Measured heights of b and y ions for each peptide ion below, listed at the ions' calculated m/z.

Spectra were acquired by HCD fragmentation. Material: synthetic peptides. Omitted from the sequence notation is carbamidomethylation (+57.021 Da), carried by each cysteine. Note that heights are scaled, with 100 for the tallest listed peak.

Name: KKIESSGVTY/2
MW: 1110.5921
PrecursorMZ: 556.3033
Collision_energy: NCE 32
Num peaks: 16
182.0812 71 y1
257.1972 8 b2
283.1288 100 y2
365.7083 2 b7++
370.2813 8 b3
382.1973 1 y3
415.2425 8 b8++
465.7664 16 b9++
499.3239 9 b4
586.3559 5 b5
613.2828 1 y6
673.3879 7 b6
730.4094 24 b7
829.4778 93 b8
930.5255 32 b9
983.5044 2 y9

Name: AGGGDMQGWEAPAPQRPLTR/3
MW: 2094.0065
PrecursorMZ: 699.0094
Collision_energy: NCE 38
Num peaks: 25
129.0659 12 b2
175.1190 33 y1
186.0873 10 b3
243.1088 5 b4
276.1666 4 y2
358.1357 19 b5
434.2616 14 y7++
469.7802 2 y8++
486.3035 25 y4
489.1762 7 b6
518.3065 46 y9++
553.8251 87 y10++
618.3464 36 y11++
711.3860 27 y12++
739.8968 100 y13++
803.9261 31 y14++
867.5159 5 y7
869.4463 21 y15++
926.9598 5 y16++
938.5530 1 y8
955.4705 5 y17++
983.9813 5 y18++
1012.4919 5 y19++
1035.6058 8 y9
1106.6429 2 y10

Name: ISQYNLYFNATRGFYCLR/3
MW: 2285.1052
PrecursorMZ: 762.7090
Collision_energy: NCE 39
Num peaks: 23
175.1190 76 y1
201.1234 15 b2
288.2030 12 y2
329.1819 4 b3
448.2337 10 y3
486.2476 7 y7++
492.2453 3 b4
536.7715 8 y8++
572.2900 8 y9++
606.2882 8 b5
611.2970 14 y4
629.3115 18 y10++
702.8457 61 y11++
758.3654 11 y5
784.3774 100 y12++
815.3868 50 y6
840.9194 53 y13++
897.9409 92 y14++
979.4725 96 y15++
1043.5018 21 y16++
1056.5040 10 b17++
1087.0178 39 y17++
1143.5728 3 y9

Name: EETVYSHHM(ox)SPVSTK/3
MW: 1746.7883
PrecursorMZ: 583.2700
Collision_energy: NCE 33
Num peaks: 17
147.1128 21 y1
248.1605 13 y2
259.0925 17 b2
335.1925 24 y3
360.1401 4 b3
451.7237 9 y8++
492.2145 4 b8++
520.2531 26 y9++
531.3137 12 y5
563.7691 38 y10++
618.3457 12 y6
645.3008 100 y11++
694.8350 28 y12++
745.3588 37 y13++
765.3811 12 y7
809.8801 4 y14++
902.4400 15 y8

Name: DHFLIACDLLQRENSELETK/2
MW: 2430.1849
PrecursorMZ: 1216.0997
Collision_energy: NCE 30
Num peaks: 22
253.0931 44 b2
400.1616 100 b3
490.2871 19 y4
513.2456 96 b4
626.3297 73 b5
697.3668 31 b6
706.3618 17 y6
857.3975 23 b7
971.4598 41 b16++
972.4244 25 b8
1016.5226 26 y17++
1028.0018 27 b17++
1085.5084 18 b9
1090.0568 37 y18++
1092.5232 89 b18++
1105.5483 23 y9
1158.5863 95 y19++
1198.5925 45 b10
1233.6069 19 y10
1459.7751 28 y12
1734.8326 22 y14
1805.8698 46 y15

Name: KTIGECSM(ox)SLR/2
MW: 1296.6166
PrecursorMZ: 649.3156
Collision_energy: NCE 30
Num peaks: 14
175.1190 15 y1
230.1499 29 b2
288.2030 4 y2
343.2340 5 b3
345.1680 4 b6++
529.2980 10 b5
534.7443 12 y9++
585.2681 4 y10++
609.3025 24 y5
769.3331 24 y6
898.3757 16 y7
955.3972 100 y8
1068.4812 77 y9
1169.5289 64 y10

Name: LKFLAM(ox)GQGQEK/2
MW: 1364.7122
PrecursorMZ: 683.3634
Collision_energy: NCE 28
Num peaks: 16
147.1128 12 y1
242.1863 63 b2
276.1554 5 y2
389.2547 34 b3
461.2354 16 y4
502.3388 12 b4
562.7739 15 y10++
573.3759 5 b5
626.8214 46 y11++
646.3155 28 y6
793.3509 26 y7
864.3880 59 y8
905.4913 3 b8
977.4720 50 y9
1124.5405 100 y10
1219.6140 12 b11

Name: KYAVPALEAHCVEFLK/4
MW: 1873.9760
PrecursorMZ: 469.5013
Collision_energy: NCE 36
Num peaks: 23
147.1128 41 y1
260.1969 22 y2
280.1656 1 b5++
292.1656 6 b2
363.2027 32 b3
378.1867 1 y9+++
407.2653 15 y3
462.2711 100 b4
466.7366 24 y7++
471.9113 2 y12+++
502.2551 13 y8++
536.3079 9 y4
559.3239 1 b5
566.7764 8 y9++
623.3184 15 y10++
630.3610 16 b6
635.3763 11 y5
658.8370 10 y11++
707.3634 3 y12++
795.4069 31 y6
932.4658 14 y7
1003.5030 9 y8
1132.5455 6 y9

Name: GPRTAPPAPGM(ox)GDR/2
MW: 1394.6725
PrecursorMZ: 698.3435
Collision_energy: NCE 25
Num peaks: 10
175.1190 73 y1
311.1826 8 b3
412.2303 7 b4
483.2674 22 b5
621.3064 9 y12++
669.8328 100 y13++
748.4100 33 b8
913.4196 20 y9
1085.5044 7 y11
1221.5681 62 b13

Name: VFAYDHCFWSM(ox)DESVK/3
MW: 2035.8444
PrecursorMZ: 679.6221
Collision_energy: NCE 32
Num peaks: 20
147.1128 39 y1
246.1812 17 y2
247.1441 65 b2
318.1812 14 b3
333.2133 32 y3
462.2558 41 y4
577.2828 16 y5
721.2974 35 y11++
724.3182 14 y6
733.3304 2 b6
778.8109 12 y12++
811.3502 47 y7
860.3425 20 y13++
893.3610 4 b7
895.8611 100 y14++
969.3953 40 y15++
997.4295 26 y8
1040.4294 8 b8
1144.4979 18 y9
1304.5286 18 y10

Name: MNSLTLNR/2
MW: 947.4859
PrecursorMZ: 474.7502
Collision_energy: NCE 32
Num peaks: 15
175.1190 12 y1
246.0907 35 b2
252.1505 1 y4++
289.1619 10 y2
308.6925 1 y5++
333.1227 15 b3
352.2085 1 y6++
402.2459 22 y3
409.2299 1 y7++
446.2068 1 b4
503.2936 92 y4
547.2545 1 b5
616.3777 34 y5
703.4097 100 y6
817.4526 50 y7

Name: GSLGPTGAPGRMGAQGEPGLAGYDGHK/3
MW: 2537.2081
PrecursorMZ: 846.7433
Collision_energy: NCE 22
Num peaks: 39
145.0608 1 b2
147.1128 2 y1
258.1448 4 b3
315.1663 27 b4
341.1932 7 y3
412.2191 1 b5
507.7538 61 y10++
513.2667 10 b6
570.2849 6 b13++
570.2882 6 b7
572.2751 1 y11++
600.7858 5 y12++
641.3253 26 b8
664.8151 4 y13++
669.8328 7 b15++
676.3049 10 y6
698.3435 4 b16++
700.3337 2 y14++
728.8444 2 y15++
747.3420 12 y7
762.8648 64 b17++
811.3912 3 b18++
839.9019 2 b19++
860.4261 2 y8
872.4152 2 y17++
896.4440 6 b20++
900.9260 2 y18++
917.4476 3 y9
931.9625 5 b21++
949.4523 100 y19++
984.9709 18 y20++
1013.4816 32 y21++
1014.5003 70 y10
1064.0055 8 y22++
1112.5319 45 y23++
1141.0426 18 y24++
1200.5643 6 y12
1210.5997 4 b14
1524.7224 9 b17

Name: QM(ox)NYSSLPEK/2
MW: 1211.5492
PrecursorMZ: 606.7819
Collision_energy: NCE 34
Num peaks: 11
147.1128 21 y1
276.1013 5 b2
276.1554 12 y2
373.2082 100 y3
390.1442 1 b3
486.2922 8 y4
573.3243 9 y5
660.3563 26 y6
823.4196 8 y7
937.4625 13 y8
1084.4979 1 y9